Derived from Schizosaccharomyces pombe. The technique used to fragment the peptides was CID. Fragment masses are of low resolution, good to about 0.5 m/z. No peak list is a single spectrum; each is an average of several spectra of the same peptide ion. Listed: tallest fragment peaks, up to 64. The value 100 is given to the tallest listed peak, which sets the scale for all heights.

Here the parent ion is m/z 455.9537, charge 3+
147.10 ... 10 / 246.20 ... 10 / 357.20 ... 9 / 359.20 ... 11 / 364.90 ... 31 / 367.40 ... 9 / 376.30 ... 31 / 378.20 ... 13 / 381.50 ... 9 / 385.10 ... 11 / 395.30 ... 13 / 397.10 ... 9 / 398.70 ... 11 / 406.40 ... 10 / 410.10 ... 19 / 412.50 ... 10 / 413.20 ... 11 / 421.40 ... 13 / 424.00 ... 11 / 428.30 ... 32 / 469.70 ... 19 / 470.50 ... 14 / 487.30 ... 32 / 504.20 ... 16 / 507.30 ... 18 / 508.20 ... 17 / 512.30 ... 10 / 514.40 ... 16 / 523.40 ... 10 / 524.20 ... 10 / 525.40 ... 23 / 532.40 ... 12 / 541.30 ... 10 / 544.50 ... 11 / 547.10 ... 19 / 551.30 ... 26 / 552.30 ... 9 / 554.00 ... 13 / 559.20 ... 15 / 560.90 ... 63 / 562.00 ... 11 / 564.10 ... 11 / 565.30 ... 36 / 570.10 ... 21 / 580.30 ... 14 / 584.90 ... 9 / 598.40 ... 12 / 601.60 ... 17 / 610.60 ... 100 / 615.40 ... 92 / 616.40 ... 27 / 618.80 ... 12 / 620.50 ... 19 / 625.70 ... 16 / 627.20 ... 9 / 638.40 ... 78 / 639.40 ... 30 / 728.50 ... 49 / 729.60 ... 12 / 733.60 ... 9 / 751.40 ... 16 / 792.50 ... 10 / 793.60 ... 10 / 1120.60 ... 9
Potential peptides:
1) LNSLPLLQQLVK (prob. 99%)
PTMs: none
Share of listed intensity explained: 59%
Bond coverage: 10 of 11
Ion assignments: 147.10 -> y1 | 246.20 -> y2 | 359.20 -> y3 | 487.30 -> y4 | 615.40 -> y5 | 728.50 -> y6 | 364.90 -> y6²⁺ | 421.40 -> y7²⁺ | 570.10 -> y10²⁺ | 627.20 -> y11²⁺ | 428.30 -> b4 | 525.40 -> b5 | 638.40 -> b6 | 751.40 -> b7 | 376.30 -> b7²⁺ | 1120.60 -> b10 | 560.90 -> b10²⁺ | 610.60 -> b11²⁺ | 598.40 -> y5-NH3 | 507.30 -> b5-H2O | 367.40 -> b7-H2O²⁺ | 601.60 -> b11-H2O²⁺ | 616.40 -> y5 iso1 | 639.40 -> b6 iso1 | 729.60 -> y6 iso1